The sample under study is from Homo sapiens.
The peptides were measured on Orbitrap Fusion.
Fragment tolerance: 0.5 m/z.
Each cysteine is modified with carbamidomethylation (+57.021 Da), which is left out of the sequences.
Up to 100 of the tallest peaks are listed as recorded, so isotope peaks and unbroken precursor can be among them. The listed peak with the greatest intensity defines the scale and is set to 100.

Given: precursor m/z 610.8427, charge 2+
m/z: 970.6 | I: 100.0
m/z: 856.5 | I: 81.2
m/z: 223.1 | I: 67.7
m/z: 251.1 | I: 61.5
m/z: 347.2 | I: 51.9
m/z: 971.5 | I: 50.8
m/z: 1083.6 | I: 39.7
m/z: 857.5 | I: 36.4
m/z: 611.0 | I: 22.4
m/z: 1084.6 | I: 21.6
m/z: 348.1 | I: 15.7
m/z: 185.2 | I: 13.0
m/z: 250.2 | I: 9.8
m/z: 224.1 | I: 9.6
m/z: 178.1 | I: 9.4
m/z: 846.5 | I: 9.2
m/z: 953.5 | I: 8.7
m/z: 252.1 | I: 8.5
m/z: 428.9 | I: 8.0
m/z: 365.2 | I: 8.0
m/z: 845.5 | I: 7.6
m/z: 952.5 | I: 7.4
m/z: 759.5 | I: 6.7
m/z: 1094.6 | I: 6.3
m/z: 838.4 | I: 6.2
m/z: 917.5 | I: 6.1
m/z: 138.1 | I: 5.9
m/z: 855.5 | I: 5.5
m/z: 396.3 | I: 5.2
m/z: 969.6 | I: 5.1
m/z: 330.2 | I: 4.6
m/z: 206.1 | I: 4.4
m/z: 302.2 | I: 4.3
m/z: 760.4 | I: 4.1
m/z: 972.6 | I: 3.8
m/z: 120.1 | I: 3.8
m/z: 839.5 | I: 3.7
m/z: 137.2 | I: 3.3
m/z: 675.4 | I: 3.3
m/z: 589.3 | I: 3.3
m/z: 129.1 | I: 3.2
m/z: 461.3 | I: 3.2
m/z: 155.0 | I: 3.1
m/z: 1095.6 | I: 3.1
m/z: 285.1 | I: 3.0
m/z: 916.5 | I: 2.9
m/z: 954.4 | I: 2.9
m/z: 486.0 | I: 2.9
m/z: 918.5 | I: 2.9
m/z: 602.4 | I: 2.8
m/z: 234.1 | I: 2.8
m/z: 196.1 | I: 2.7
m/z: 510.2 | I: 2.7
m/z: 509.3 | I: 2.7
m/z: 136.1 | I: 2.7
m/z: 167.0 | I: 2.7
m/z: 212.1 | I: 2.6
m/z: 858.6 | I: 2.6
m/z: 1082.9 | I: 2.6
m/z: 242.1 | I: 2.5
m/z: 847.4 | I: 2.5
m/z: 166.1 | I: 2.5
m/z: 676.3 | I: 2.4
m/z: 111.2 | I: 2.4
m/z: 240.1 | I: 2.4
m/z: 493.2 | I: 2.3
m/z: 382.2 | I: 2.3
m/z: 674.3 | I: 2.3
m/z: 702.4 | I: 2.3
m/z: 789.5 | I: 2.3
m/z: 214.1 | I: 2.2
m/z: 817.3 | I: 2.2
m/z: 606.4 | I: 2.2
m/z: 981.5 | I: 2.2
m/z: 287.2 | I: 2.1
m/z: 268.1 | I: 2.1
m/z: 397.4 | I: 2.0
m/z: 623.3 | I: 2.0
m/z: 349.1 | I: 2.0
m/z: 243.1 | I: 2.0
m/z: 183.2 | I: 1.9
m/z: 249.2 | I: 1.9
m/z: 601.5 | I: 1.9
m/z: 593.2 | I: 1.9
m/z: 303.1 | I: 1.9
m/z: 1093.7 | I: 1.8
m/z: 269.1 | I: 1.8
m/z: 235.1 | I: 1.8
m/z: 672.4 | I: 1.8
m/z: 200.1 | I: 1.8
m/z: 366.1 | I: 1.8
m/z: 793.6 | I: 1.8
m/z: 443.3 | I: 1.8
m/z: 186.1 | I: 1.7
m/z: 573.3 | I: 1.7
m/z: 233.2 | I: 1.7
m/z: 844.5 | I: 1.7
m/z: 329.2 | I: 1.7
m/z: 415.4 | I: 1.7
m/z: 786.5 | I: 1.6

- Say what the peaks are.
  185.2 = y(1), 461.3 = y(3), 589.3 = y(4), 702.4 = y(5), 759.5 = y(6), 856.5 = y(7), 428.9 = y(7) 2+, 970.6 = y(8), 1083.6 = y(9), 251.1 = b(2), 365.2 = b(3), 760.4 = b(7), 330.2 = y(2)-H2O, 952.5 = y(8)-H2O, 953.5 = y(8)-NH3, 347.2 = b(3)-H2O, 855.5 = b(8)-H2O, 223.1 = a(2), 845.5 = a(8), 136.1 = imm(Y), 366.1 = b(3) 13C, 857.5 = y(7) 13C, 954.4 = y(8)-NH3 13C, 971.5 = y(8) 13C, 1084.6 = y(9) 13C

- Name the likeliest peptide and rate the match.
  HLNPGLQLYR(+10) (confidence 0.99)

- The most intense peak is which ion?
  The peak at m/z 970.6 belongs to y(8), i.e. the last 8 residues (NPGLQLYR), charge 1+.

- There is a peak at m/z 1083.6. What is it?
  The ion y(9) accounts for m/z 1083.6: the last 9 residues (LNPGLQLYR), charge 1+.

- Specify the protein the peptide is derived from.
  Arf-GAP with coiled-coil, ANK repeat and PH domain-containing protein 2 (ACAP2, Q15057), residues 603 to 612.